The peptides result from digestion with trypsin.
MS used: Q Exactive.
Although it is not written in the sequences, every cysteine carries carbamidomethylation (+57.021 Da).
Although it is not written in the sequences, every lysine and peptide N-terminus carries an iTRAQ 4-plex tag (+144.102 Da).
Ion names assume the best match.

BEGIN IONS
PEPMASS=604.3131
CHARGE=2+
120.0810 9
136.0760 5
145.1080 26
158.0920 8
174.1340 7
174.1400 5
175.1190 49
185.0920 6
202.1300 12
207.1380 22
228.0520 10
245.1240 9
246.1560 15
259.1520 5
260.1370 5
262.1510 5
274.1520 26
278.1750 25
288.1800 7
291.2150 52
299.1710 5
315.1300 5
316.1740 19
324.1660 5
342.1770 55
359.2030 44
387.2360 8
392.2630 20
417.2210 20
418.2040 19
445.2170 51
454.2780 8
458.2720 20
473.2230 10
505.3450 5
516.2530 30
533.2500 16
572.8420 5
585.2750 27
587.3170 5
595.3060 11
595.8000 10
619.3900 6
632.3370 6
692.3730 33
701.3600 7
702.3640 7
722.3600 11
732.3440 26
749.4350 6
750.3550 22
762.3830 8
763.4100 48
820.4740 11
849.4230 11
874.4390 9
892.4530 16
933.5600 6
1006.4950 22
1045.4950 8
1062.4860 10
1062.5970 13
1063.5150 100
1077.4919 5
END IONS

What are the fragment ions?
ion	m/z
y1	175.12
y2	262.15
y3	359.20
y4	458.27
y6	692.37
y7	763.41
y8	892.45
y9	1006.50
b1	202.13
b2	316.17
b3	445.22
b4	516.25
b6	750.36
b7	849.42
y1-NH3	158.09
y2-NH3	245.12
y3-NH3	342.18
y8-H2O	874.44
b5-H2O	585.28
b6-H2O	732.34
a1	174.13
a2	288.18
a3	417.22
a6	722.36
p-H2O++	595.31
p-NH3++	595.80
int PS	185.09
int NEA	315.13
imm F	120.08
intact tag	145.11

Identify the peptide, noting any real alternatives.
GNEASFVPSR
Confidence: very high, 99%
Lower-ranked matches: none in contention

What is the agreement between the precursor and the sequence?
From the calculated m/z, 604.3130, an error of +0.1 ppm follows.

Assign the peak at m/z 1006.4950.
m/z 1006.4950 is due to y9, that is, the last 9 residues (NEASFVPSR), charge 1+.